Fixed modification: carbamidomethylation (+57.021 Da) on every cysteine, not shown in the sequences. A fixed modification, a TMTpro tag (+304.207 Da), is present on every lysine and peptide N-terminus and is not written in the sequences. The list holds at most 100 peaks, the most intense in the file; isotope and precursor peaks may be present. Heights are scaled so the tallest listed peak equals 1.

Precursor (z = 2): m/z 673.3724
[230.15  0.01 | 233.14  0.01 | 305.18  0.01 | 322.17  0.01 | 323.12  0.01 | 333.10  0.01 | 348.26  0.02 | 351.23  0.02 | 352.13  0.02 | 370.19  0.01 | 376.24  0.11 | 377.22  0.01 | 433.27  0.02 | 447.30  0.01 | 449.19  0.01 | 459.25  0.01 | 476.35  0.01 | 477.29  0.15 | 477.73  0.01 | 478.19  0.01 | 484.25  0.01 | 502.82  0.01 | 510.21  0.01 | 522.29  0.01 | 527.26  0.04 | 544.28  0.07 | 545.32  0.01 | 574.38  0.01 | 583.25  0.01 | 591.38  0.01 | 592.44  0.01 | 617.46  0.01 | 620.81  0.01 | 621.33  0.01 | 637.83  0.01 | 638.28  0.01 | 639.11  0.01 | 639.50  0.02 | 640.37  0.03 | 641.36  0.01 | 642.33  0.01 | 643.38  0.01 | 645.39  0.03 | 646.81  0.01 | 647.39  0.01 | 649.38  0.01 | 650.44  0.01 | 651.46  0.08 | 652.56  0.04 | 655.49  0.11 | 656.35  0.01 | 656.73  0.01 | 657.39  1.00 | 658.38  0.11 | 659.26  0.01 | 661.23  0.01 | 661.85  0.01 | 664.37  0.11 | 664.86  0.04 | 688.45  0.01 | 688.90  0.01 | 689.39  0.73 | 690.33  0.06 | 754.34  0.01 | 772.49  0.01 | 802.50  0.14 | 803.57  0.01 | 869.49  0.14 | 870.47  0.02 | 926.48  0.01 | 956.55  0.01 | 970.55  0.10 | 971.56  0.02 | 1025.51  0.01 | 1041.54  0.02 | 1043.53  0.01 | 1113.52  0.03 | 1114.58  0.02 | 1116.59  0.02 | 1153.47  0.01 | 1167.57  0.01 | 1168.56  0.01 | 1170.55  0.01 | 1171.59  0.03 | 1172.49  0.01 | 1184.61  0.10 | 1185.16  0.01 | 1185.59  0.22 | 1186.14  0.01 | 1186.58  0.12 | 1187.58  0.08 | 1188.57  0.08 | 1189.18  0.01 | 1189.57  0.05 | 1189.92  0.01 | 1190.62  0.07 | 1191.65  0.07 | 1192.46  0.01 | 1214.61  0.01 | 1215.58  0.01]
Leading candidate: ATPDLPGSQR, secure
Modified residues: only the fixed ones; Molecular formula: C51[13C]7H97N15[15N]2O19; Calculated mass: 1344.7322 Da; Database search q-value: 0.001; Species: Streptomyces formicae; Termini: one end was not made by the enzyme
Fragment ions: 544.28 -> y5 | 657.39 -> y6 | 869.49 -> y8 | 970.55 -> y9 | 376.24 -> b1 | 477.29 -> b2 | 689.39 -> b4 | 802.50 -> b5 | 1171.59 -> b9 | 527.26 -> y5-NH3 | 640.37 -> y6-NH3 | 348.26 -> a1 | 664.37 -> p-H2O²⁺ | 377.22 -> b1 13C | 545.32 -> y5 13C | 641.36 -> y6-NH3 13C | 658.38 -> y6 13C | 690.33 -> b4 13C | 803.57 -> b5 13C | 870.47 -> y8 13C | 971.56 -> y9 13C | 1172.49 -> b9 13C

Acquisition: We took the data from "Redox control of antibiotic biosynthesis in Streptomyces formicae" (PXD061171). Organism: Streptomyces formicae. Sample details: material: whole-cell biomass; medium: SFM agar; time: 5 days growth. Proteins were digested with trypsin. Data were collected with CID fragmentation on Orbitrap Eclipse. Low-resolution MS/MS; allow 0.5 m/z on fragment masses.